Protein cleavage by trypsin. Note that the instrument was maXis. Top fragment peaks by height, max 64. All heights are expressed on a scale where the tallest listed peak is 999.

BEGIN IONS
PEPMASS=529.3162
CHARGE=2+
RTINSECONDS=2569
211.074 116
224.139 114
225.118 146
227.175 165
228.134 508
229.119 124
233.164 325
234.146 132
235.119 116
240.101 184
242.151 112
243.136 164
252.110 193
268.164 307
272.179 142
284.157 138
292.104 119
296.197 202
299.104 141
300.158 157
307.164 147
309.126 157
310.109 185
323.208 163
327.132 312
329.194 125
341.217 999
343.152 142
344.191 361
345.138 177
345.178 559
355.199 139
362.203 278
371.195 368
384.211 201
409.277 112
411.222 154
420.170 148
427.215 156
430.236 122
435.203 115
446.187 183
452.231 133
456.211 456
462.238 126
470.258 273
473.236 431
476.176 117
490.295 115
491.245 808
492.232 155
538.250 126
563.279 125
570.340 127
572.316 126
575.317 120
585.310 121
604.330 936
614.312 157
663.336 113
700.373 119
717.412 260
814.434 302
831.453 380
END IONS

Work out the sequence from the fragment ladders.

The uncharged mass of the precursor at m/z 529.3162 (2+) is 1056.618 Da.

y fragments, read from the C-terminus, starting with one water and one proton (19.018):
y2 234.146: +215.128 = tentatively K + S, order unknown
y3 362.203: +128.057 = Q
y4 491.245: +129.042 = E
y5 604.330: +113.085 = L/I
y6 717.412: +113.082 = L/I
y7 831.453: +114.041 = N
Between the last y ion and the whole peptide (MH+): 226.17 = a gap consistent with L/I + L/I

Starting from a proton (1.007), the b series reads from the N-terminus:
b2 227.175: +226.168 = a gap consistent with L/I + L/I
b3 341.217: +114.042 = N

So far the sequence reads (226.168 Da)NLLEQ(215.128 Da), with masses in place of the unread parts. L stands for leucine or isoleucine, which have the same mass.

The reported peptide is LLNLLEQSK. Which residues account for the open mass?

- LL: calculated 226.168, observed 226.168
- SK: calculated 215.127, observed 215.128
Calculated mass 1056.618 Da; observed 1056.618 Da.

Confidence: confident, 99%
Ions assigned: 341.217 [b3]; 604.330 [y5]; 491.245 [y4]; 345.178 [y3-NH3]; 473.236 [y4-H2O]; 831.453 [y7]; 371.195 [LEQ internal]; 344.191 [y3-H2O]; 327.132 [EQS-H2O internal]; 814.434 [y7-NH3]; 362.203 [y3]; 470.258 [NLLE internal]; 717.412 [y6]; 345.138 [EQS internal]; 227.175 [b2]; 323.208 [b3-H2O]; 234.146 [y2]